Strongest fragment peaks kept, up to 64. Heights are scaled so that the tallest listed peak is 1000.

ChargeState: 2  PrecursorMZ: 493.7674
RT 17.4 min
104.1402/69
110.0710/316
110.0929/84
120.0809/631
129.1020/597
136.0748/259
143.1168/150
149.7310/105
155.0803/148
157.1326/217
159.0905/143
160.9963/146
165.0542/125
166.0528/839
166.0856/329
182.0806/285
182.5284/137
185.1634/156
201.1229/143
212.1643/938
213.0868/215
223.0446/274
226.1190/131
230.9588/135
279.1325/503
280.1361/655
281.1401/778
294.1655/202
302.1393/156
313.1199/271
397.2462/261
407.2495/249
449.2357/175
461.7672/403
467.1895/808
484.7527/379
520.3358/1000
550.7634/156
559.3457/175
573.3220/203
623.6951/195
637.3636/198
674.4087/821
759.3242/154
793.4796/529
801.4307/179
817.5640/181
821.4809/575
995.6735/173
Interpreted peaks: 110.0710 [immonium H]; 120.0809 [immonium F]; 166.0528 [y1]; 294.1655 [b2]; 313.1199 [y2]; 407.2495 [b3]; 461.7672 [p-CH4SO²⁺]; 467.1895 [y4]; 484.7527 [p-H2O²⁺]; 520.3358 [b4]; 674.4087 [b6]; 793.4796 [a7]; 821.4809 [b7]
Sequence: HRIIPGFM[Oxidation]
Certainty: 0.98
Molecular formula: C45H71N13O10S
Monoisotopic mass: 985.5168 Da
Mass error: +3.5 ppm
Matched intensity: 44%
Precursor neutral mass: 985.520 Da

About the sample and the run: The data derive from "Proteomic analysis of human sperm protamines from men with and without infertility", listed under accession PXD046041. Biological source: Homo sapiens. Sample details: material: sperm; extract: acid-extracted protamines, gel bands of protamine 1 and 2. Cleaved with chymotrypsin. Measurements were performed with Orbitrap Fusion Lumos as the instrument.